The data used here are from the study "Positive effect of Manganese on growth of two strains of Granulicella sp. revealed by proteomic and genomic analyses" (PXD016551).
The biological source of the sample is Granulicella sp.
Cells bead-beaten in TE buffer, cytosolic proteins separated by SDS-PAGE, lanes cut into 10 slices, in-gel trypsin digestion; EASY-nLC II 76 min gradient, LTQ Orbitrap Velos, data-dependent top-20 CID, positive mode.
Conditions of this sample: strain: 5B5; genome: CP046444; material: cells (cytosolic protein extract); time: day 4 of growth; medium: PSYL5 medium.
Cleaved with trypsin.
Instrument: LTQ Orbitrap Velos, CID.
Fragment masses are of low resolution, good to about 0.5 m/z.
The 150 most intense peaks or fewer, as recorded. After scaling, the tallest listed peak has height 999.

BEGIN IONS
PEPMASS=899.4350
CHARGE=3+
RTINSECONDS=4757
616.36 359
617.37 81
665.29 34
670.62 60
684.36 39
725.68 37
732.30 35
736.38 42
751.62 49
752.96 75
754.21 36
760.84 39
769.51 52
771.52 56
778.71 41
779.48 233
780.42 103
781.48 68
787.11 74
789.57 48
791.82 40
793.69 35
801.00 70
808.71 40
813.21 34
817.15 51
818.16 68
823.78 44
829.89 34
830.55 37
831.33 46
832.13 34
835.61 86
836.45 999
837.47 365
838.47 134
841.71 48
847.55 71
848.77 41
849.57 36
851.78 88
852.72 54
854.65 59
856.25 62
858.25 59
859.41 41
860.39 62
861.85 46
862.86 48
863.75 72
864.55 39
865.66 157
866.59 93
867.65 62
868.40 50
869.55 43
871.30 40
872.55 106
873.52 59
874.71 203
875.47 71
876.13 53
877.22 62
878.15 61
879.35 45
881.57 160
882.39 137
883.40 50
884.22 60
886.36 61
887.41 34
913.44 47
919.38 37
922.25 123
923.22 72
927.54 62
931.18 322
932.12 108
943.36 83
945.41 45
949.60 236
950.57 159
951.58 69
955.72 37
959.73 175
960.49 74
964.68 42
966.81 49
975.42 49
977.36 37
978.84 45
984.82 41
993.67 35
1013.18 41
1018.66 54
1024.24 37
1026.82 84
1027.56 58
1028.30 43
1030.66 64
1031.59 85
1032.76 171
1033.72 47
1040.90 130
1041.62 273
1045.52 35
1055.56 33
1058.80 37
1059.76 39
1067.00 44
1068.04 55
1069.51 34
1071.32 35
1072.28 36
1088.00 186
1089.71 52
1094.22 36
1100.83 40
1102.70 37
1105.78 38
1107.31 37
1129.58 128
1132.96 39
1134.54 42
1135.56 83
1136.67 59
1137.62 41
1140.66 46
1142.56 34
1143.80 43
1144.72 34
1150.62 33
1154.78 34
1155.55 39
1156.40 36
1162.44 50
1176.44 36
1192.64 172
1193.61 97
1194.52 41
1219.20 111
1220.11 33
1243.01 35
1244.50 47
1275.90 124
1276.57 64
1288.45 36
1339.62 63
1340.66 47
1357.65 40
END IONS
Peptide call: GDNKEGWDNIDIFGWLGYPMQLK - secure, 99%
PTMs: none; Monoisotopic mass: 2695.2741 Da; Mass error: +3.4 ppm; Matched intensity: 36%; Cleavages seen: 10 of 22; Protein: Myo-inositol-1-phosphate synthase (HDF16_002698, A0A7W8E3W0); Protein positions: 335-357; Order not fixed by the main ion series: G1-I10, D11-I12, P19-Q21
Fragment annotation: 616.36 (y5); 617.37 (y5 isotope); 779.48 (y6); 780.42 (y6 isotope); 836.45 (y7); 837.47 (y7 isotope); 865.66 (b15-H2O++); 931.18 (b16++); 949.60 (y8); 950.57 (y8 isotope); 959.73 (b17++); 1040.90 (b18++); 1129.58 (b10); 1135.56 (y9); 1136.67 (y9 isotope); 1192.64 (y10); 1193.61 (y10 isotope); 1219.20 (b21++); 1275.90 (b22++); 1357.65 (b12)